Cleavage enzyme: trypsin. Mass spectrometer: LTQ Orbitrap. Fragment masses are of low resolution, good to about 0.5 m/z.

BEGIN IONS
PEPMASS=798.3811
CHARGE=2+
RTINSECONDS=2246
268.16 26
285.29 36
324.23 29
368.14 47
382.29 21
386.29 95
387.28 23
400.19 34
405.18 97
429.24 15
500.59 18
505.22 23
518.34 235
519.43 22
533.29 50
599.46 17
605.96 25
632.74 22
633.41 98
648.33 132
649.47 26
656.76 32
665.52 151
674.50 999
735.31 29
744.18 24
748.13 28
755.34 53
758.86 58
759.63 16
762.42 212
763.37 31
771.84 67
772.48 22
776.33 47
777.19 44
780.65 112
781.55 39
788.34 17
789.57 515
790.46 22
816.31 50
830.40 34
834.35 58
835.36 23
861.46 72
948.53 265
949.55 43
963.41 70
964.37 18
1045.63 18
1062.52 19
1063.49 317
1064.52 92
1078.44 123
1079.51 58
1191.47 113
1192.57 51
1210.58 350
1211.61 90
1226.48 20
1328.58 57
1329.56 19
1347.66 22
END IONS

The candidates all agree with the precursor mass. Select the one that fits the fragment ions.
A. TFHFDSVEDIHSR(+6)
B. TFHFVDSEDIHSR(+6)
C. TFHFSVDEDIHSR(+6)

A

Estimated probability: 0.99
Peak identities:
  268.16 y(2)
  368.14 b(3)-18
  386.29 b(3)
  405.18 y(3)
  505.22 a(4)
  518.34 y(4)
  519.43 y(4) 13C
  533.29 b(4)
  605.96 y(10)^2+
  633.41 y(5)
  648.33 b(5)
  649.47 b(5) 13C
  665.52 y(11)-18^2+
  674.50 y(11)^2+
  735.31 b(6)
  762.42 y(6)
  763.37 y(6) 13C
  789.57 p-18^2+
  816.31 b(7)-18
  834.35 b(7)
  835.36 b(7) 13C
  861.46 y(7)
  948.53 y(8)
  949.55 y(8) 13C
  963.41 b(8)
  964.37 b(8) 13C
  1063.49 y(9)
  1064.52 y(9) 13C
  1078.44 b(9)
  1079.51 b(9) 13C
  1191.47 b(10)
  1210.58 y(10)
  1211.61 y(10) 13C
  1328.58 b(11)
  1347.66 y(11)